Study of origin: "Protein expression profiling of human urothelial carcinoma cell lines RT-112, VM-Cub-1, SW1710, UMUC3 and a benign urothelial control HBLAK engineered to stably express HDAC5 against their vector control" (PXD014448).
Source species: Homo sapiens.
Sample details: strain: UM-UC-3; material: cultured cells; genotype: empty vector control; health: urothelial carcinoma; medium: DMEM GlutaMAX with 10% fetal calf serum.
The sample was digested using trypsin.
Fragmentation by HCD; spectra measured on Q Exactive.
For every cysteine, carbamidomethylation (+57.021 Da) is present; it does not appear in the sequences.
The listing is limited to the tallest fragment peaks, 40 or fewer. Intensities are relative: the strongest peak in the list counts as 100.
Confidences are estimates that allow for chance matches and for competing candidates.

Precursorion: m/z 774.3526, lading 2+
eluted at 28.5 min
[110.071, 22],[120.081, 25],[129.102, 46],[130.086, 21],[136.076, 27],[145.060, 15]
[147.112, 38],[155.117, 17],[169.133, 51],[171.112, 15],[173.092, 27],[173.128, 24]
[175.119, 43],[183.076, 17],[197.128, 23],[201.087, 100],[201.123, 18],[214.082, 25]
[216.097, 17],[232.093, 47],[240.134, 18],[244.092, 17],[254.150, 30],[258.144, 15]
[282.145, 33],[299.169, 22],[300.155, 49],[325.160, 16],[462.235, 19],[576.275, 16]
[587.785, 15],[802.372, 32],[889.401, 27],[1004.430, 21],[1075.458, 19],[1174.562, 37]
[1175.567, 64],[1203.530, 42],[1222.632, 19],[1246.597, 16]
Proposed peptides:
- SGSIGAADSPENWEK (99%)
Monoisotopic mass: 1546.6900 Da
Precursor error: +0.4 ppm
Share of listed intensity explained: 33%
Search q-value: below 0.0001
Protein: Abasic site processing protein HMCES (HMCES, Q96FZ2)
Location: 152-166
Species: Homo sapiens
Neutral mass: 1546.691 Da
Matched peaks:
[110.071, 22] [n/a],[120.081, 25] [n/a],[129.102, 46] [y1-H2O],[130.086, 21] [y1-NH3],[136.076, 27] [n/a],[145.060, 15] [b2]
[147.112, 38] [y1],[155.117, 17] [n/a],[169.133, 51] [n/a],[171.112, 15] [n/a],[173.092, 27] [n/a],[173.128, 24] [n/a]
[175.119, 43] [n/a],[183.076, 17] [n/a],[197.128, 23] [n/a],[201.087, 100] [n/a],[201.123, 18] [n/a],[214.082, 25] [b3-H2O]
[216.097, 17] [n/a],[232.093, 47] [b3],[240.134, 18] [n/a],[244.092, 17] [n/a],[254.150, 30] [n/a],[258.144, 15] [y2-H2O]
[282.145, 33] [n/a],[299.169, 22] [n/a],[300.155, 49] [n/a],[325.160, 16] [n/a],[462.235, 19] [y3],[576.275, 16] [y4]
[587.785, 15] [n/a],[802.372, 32] [y6],[889.401, 27] [y7],[1004.430, 21] [y8],[1075.458, 19] [y9],[1174.562, 37] [n/a]
[1175.567, 64] [n/a],[1203.530, 42] [y11],[1222.632, 19] [n/a],[1246.597, 16] [n/a]